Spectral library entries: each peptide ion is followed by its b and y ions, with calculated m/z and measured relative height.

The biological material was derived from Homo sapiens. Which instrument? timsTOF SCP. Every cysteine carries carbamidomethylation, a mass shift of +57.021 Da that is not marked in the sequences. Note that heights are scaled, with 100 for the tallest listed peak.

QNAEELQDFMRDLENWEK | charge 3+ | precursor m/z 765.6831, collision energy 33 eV
1026.970;95 = y16++, 1010.447;54 = b16++, 991.452;62 = y15++, 926.930;64 = y14++, 917.407;97 = b15++, 862.409;62 = y13++, 805.867;93 = y12++, 741.838;29 = y11++, 685.315;48 = b6, 684.324;46 = y10++
610.790;93 = y9++, 545.270;100 = y8++, 243.109;25 = b2

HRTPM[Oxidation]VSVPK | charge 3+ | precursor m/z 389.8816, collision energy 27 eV
825.404;37 = b7, 738.372;19 = b6, 676.370;29 = y6, 639.303;54 = b5, 430.266;75 = y4, 413.205;72 = b7++, 395.215;100 = b3, 369.689;54 = b6++, 343.234;100 = y3, 320.155;59 = b5++
244.166;42 = y2

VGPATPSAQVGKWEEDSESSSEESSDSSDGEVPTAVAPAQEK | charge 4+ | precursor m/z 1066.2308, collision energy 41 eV
1576.650;37 = b31++, 1065.485;56 = b21++, 1011.547;49 = y10, 978.453;38 = b19++, 908.484;36 = b10, 813.446;52 = y8, 742.409;47 = y7, 643.341;37 = y6, 572.304;62 = y5, 555.811;100 = y11++
506.277;68 = y10++, 426.235;72 = b5

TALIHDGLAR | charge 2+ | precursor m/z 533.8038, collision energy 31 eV
894.516;21 = y8, 892.489;30 = b9, 821.452;13 = b8, 781.432;84 = y7, 708.367;25 = b7, 668.347;100 = y6, 651.346;21 = b6, 536.319;32 = b5, 531.289;63 = y5, 416.262;86 = y4
399.260;17 = b4, 359.240;20 = y3, 286.176;44 = b3

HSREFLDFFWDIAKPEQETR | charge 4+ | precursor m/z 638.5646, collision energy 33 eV
1071.579;27 = y9, 1032.490;5 = b8, 958.495;26 = y8, 887.458;14 = y7, 885.421;33 = b7, 833.915;60 = y13++, 832.896;51 = b13++, 760.381;23 = y12++, 759.363;100 = y6, 740.836;53 = b11++
686.846;79 = y11++, 662.310;34 = y5, 657.310;34 = b5, 593.807;75 = y10++, 590.283;77 = b9++, 536.293;86 = y9++, 533.268;36 = y4, 516.749;58 = b8++, 479.751;66 = y8++, 443.214;88 = b7++
385.701;70 = b6++, 380.185;86 = y6++, 276.167;42 = y2, 225.098;5 = b2

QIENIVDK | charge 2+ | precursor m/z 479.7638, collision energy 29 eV
830.462;42 = y7, 812.415;88 = b7, 717.378;72 = y6, 598.320;75 = b5, 588.335;43 = y5, 474.292;78 = y4, 361.208;100 = y3, 262.140;88 = y2

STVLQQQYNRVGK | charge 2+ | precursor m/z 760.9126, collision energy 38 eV
1332.738;39 = y11, 1120.586;100 = y9, 1062.521;41 = b9, 992.527;38 = y8, 948.479;40 = b8, 864.469;53 = y7, 785.415;26 = b7, 736.410;60 = y6, 573.347;48 = y5, 529.298;58 = b5
459.304;41 = y4, 401.239;64 = b4, 288.155;37 = b3, 204.134;62 = y2